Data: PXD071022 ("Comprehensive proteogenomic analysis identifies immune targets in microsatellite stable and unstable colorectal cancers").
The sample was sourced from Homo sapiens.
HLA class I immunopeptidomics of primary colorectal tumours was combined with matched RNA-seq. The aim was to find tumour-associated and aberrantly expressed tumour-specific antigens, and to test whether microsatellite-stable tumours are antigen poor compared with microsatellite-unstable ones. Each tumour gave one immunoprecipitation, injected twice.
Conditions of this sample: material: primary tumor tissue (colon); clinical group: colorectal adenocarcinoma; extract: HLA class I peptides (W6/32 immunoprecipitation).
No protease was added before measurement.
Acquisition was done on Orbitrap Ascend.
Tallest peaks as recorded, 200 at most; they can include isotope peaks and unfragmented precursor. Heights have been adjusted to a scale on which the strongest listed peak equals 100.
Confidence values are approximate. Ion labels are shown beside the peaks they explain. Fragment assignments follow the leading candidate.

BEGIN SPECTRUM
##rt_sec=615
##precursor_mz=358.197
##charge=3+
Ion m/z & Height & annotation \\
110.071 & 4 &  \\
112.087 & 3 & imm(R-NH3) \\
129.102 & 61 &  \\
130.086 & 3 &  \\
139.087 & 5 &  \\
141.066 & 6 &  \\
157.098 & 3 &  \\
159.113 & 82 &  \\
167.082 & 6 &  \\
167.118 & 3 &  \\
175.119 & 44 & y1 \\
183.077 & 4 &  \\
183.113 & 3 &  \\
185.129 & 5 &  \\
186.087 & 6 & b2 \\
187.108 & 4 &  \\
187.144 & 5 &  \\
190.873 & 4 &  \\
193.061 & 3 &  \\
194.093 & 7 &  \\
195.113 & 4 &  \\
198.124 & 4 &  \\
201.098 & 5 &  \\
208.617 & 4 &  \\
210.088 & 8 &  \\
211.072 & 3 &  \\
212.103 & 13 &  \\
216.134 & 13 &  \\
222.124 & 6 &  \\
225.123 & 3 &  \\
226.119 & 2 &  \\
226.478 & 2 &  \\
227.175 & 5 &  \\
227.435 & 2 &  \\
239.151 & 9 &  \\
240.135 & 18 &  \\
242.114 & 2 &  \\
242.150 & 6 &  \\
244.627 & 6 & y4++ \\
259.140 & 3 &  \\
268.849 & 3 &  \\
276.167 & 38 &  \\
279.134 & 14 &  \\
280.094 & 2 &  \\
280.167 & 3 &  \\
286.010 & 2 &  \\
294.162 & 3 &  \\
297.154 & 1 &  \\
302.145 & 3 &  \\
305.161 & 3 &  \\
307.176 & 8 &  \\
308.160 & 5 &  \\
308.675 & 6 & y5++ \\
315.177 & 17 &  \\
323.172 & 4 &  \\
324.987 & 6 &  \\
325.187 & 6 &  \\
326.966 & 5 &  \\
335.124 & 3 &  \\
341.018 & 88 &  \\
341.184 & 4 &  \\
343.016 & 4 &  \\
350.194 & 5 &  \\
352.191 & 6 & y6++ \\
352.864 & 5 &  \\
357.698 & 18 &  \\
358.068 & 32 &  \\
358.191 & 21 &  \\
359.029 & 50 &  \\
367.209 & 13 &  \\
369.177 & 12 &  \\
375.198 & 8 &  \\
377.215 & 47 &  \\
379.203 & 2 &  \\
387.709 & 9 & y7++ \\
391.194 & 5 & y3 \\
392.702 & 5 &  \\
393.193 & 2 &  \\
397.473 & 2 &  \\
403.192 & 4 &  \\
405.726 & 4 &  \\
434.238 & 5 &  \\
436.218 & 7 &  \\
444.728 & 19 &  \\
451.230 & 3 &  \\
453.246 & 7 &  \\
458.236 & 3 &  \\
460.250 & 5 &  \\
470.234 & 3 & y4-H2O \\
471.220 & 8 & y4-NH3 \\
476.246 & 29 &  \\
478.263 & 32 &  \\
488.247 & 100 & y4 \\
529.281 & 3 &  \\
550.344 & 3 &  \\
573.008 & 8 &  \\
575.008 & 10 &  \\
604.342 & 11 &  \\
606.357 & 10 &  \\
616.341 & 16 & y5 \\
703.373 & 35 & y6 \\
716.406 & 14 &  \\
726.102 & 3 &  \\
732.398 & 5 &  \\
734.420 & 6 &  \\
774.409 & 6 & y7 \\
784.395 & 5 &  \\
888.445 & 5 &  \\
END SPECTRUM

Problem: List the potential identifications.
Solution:
1) ANIASKPSER 99%

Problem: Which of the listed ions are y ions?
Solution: y1, y3, y4, y5, y6 and y7.